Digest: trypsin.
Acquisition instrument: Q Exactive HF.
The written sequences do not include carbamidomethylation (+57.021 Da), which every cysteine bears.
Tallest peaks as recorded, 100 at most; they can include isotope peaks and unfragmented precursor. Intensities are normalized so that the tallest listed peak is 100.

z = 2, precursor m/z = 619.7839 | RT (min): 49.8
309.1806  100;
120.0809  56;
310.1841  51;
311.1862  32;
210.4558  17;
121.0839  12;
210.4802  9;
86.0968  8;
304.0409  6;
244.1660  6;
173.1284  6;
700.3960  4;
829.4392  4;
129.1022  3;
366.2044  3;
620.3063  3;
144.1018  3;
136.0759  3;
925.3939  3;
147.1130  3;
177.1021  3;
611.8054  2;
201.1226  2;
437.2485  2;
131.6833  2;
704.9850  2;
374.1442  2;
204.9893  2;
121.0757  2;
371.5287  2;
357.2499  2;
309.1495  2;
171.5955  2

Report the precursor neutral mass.
1237.553 Da; that is (m/z − 1.00728) times 2.

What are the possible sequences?
FDM(ox)ELDDLPK (99%)

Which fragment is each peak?
86.0968 = immonium L/I, 120.0809 = immonium F, 121.0839 = immonium F isotope, 129.1022 = y1-H2O, 147.1130 = y1, 244.1660 = y2, 357.2499 = y3, 829.4392 = y7

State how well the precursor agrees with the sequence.
Theory gives m/z 619.7841; the error is then -0.3 ppm.

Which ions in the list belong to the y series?
y1, y2, y3 and y7.

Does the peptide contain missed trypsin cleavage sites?
None.

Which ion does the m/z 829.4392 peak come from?
The ion at m/z 829.4392 is y7, corresponding to the last 7 residues (ELDDLPK), charge 1+.